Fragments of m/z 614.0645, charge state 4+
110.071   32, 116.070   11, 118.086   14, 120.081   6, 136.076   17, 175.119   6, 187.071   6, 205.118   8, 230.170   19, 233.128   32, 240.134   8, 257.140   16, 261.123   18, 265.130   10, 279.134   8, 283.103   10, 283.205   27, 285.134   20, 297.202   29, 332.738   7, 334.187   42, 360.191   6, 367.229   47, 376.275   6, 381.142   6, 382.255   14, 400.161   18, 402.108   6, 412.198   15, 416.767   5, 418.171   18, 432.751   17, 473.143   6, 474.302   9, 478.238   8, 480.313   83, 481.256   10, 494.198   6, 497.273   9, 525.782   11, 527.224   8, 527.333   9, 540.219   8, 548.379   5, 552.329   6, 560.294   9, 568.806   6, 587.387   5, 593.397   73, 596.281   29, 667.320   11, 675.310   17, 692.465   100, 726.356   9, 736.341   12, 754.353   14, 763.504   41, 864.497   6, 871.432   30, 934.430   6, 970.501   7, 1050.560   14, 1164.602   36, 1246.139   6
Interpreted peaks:
110.071 → imm H
118.086 → y1
120.081 → imm F
136.076 → imm Y
187.071 → internal EG
205.118 → y2
230.170 → whole tag
233.128 → internal PY-CO
257.140 → internal HF-CO
261.123 → internal PY
285.134 → internal HF
297.202 → b3++
334.187 → internal PVH
360.191 → internal PYV
367.229 → b1
382.255 → b5++
400.161 → internal HFD
480.313 → b2
481.256 → internal PVHF
593.397 → b3
596.281 → internal PVHFD
667.320 → internal PVHFDA
675.310 → y6
692.465 → b4
763.504 → b5
871.432 → y8
970.501 → y9
Ranked matches:
- (+229.16)-HIIVAC(+57.02)EGNPYVPVHFDASV | 99%
Modified residues: a TMT 6/10/11-plex tag on the N-terminus and carbamidomethylation on C6
Molecular formula: C109[13C]4H170N27[15N]O31S
Calculated monoisotopic mass: 2452.2412 Da
Matched intensity: 67%
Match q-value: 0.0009
Species: Bos taurus
Observed mass: 2452.229 Da

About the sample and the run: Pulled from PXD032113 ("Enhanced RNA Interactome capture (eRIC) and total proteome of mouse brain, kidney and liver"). Sample from Mus musculus. Conditions of this sample: strain: C57BL/6J; genotype: wild type. The digest was prepared with trypsin. Instrument of acquisition: Orbitrap Fusion Lumos.